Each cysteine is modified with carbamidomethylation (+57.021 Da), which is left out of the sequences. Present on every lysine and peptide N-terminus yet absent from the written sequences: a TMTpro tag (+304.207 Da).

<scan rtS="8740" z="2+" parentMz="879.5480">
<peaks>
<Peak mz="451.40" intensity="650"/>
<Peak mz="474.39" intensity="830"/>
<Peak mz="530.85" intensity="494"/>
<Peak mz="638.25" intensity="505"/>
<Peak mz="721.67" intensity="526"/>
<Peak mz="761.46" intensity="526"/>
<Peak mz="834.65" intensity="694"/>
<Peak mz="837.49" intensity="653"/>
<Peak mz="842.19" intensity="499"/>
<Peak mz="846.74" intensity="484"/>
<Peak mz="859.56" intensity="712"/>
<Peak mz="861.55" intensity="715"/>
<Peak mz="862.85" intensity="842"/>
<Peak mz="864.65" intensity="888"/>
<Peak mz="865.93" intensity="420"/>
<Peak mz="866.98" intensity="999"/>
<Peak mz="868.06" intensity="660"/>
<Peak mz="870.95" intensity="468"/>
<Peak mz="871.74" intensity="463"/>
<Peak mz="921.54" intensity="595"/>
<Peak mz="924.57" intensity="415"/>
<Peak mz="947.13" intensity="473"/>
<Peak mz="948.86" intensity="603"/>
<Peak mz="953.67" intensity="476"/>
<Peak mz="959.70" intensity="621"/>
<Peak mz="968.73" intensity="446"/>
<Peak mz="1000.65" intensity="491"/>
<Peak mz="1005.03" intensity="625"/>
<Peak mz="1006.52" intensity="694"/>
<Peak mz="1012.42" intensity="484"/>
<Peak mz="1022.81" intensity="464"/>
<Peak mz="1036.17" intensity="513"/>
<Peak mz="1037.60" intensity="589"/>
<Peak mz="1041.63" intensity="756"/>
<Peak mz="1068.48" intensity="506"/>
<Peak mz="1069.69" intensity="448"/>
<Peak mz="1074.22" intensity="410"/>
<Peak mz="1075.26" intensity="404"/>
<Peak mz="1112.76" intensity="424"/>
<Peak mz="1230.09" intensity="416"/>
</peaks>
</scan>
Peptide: AVFVLSCLLK (very likely, 90%)
PTMs: only the fixed ones; Theoretical neutral mass: 1757.0770 Da; Mass error: +2.5 ppm; Intensity explained: 20%; From protein: Sec1 family domain-containing protein 2 (SCFD2, Q8WU76)
Assignments: 451.40 y1, 721.67 b4, 834.65 b5, 837.49 y4, 870.95 parent-18^2+, 921.54 b6, 924.57 y5, 1037.60 y6

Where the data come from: In terms of species, the sample is from Homo sapiens. The sample: strain: HEK293A; material: cells; extract: streptavidin pulldown of biotinylated proteins; multiplexed conditions: Galphaq(Q209L)-TurboID, Galphaq(wild type)-TurboID, TurboID-CaaX control. Proteins were proteolysed with trypsin. The fragmentation method was CID, and the measurements were made on Orbitrap Fusion. MS2 resolution: low (0.5 m/z tolerance).